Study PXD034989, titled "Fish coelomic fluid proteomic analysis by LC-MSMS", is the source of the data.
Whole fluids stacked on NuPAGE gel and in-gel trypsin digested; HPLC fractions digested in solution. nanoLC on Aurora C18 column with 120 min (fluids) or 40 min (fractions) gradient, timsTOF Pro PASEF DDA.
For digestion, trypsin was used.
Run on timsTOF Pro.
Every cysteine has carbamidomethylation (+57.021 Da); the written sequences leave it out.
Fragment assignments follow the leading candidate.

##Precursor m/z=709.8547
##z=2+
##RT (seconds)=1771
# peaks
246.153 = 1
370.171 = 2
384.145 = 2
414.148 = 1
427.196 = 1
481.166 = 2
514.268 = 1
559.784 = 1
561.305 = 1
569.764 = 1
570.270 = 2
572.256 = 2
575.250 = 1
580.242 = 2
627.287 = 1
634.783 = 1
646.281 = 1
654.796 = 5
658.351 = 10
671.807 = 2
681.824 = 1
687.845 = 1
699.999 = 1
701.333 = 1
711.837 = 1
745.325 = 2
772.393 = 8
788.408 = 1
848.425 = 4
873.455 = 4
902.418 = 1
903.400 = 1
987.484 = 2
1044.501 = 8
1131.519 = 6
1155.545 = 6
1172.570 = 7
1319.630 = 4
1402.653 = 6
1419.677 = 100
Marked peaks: 246.15 [y2], 561.31 [y5], 658.35 [y6], 772.39 [y7], 873.46 [y8], 987.48 [y9], 1044.50 [y10], 1172.57 [y11], 1319.63 [y12], 1155.55 [b11-H2O], 701.33 [p-NH3++], 427.20 [internal NTNP]
Possible identities:
#1 VFQGNTNPTDVAR (0.99)
Mods: none; Formula: C60H95N19O21; Calculated monoisotopic mass: 1417.6950 Da; Mass error: -0.1 ppm; Backbone bonds with an ion: 9 of 12; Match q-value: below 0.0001; Observed mass: 1417.695 Da; Order not shown by the fragments: T9-V11, A12-R13